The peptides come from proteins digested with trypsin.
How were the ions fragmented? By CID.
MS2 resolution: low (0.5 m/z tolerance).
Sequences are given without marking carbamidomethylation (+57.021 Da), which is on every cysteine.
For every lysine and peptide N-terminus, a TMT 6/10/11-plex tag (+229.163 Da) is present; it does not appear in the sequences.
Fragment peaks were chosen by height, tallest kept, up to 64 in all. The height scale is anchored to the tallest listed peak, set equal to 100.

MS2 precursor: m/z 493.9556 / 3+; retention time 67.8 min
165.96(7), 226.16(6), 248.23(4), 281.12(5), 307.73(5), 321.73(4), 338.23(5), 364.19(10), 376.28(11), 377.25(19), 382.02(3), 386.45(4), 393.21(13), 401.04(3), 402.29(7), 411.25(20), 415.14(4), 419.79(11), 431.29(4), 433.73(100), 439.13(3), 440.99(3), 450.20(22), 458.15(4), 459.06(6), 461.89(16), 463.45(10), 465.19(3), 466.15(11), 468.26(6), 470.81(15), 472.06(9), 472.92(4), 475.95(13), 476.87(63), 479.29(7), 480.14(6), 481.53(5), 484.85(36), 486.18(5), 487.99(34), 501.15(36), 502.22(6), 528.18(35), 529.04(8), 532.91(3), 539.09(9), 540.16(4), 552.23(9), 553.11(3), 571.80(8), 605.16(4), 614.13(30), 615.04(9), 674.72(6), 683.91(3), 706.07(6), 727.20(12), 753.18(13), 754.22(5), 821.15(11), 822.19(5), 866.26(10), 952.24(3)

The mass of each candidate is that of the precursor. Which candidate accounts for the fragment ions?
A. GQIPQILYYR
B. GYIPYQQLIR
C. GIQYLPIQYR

A.

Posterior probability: 99%
Peak identities: 364.19 y5^2, 377.25 b5^2, 415.14 b2, 433.73 b6^2, 476.87 y7^2, 487.99 prec-18^3, 501.15 y3, 502.22 y3 13C, 528.18 b3, 529.04 b3 13C, 571.80 b8^2, 614.13 y4, 615.04 y4 13C, 727.20 y5, 753.18 b5, 754.22 b5 13C, 866.26 b6, 952.24 y7